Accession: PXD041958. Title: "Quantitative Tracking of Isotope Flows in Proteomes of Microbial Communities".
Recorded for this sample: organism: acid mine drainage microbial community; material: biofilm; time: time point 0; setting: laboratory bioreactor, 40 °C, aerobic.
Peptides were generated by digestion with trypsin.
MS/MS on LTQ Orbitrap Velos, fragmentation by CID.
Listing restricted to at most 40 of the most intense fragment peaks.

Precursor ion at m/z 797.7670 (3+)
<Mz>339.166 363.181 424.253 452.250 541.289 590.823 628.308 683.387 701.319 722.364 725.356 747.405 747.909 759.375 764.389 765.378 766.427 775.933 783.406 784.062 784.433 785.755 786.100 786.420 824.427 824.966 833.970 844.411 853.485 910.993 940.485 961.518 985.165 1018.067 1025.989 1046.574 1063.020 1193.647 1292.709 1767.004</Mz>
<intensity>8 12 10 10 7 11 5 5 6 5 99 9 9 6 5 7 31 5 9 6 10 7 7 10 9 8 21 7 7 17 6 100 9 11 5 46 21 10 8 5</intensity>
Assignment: EGIGITDVLEAIVTRVPPPSGDR, high, 99%
Mods: none
Formula: C104H175N29O35
Precursor error: -0.6 ppm
Matched intensity: 72%
Bonds covered: 11 of 22
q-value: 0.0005
Residues whose order the peaks leave open: E1-I3, V8-L9, E10-I12, T14-R15, P18-R23
Assignments:
- y(6), 628.308
- y(7), 725.356
- y(7)²⁺, 363.181
- y(8), 824.427
- y(10)²⁺, 541.289
- y(11)²⁺, 590.823
- y(14)²⁺, 747.405
- y(16)²⁺, 853.485
- y(17)²⁺, 910.993
- y(18)²⁺, 961.518
- y(19)²⁺, 1018.067
- y(20)²⁺, 1046.574
- b(15)²⁺, 784.433
- b(16)²⁺, 833.970
- b(4)-H2O, 339.166
- b(5)-H2O, 452.250
- b(12)-H2O, 1193.647
- b(13)-H2O, 1292.709
- b(15)-NH3²⁺, 775.933
- b(16)-H2O²⁺, 824.966
- y(14)²⁺+i, 747.909